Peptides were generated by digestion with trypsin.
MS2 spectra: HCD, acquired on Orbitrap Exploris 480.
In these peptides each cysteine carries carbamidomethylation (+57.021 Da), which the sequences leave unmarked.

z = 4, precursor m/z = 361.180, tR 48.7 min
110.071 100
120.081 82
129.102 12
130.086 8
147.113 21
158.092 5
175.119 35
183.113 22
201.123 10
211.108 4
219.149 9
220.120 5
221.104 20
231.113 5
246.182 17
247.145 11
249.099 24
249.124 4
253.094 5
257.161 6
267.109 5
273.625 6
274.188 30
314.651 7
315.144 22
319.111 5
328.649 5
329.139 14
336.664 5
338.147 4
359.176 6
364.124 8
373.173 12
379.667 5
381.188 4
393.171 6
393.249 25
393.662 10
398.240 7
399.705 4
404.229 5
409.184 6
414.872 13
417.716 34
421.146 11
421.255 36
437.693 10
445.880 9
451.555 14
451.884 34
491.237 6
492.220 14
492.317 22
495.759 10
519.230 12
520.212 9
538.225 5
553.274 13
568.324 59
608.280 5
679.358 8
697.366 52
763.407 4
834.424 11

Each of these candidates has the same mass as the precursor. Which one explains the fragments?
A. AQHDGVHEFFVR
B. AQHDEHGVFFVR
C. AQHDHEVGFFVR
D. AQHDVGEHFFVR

AQHDGVHEFFVR, listed as A. Matched b and y ions by option: 13 for A, 8 for B, 9 for C and 11 for D.

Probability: 99%
Fragment assignments:
- immonium H, 110.071
- immonium F, 120.081
- y4, 568.324
- y5, 697.366
- y3, 421.255
- y1, 175.119
- y6++, 417.716
- y2, 274.188
- int. HE-H2O, 249.099
- y9++, 553.274
- y10+++, 414.872
- b7++, 373.173
- int. FV, 247.145
- y6, 834.424
- y8++, 495.759
- b8++, 437.693
- int. FV-CO, 219.149
- y5-H2O, 679.358
- y2-NH3, 257.161
- int. HDGV, 409.184
- b6, 608.280
- int. HD, 253.094
- y1-NH3, 158.092
- y3-NH3, 404.229
- int. HE, 267.109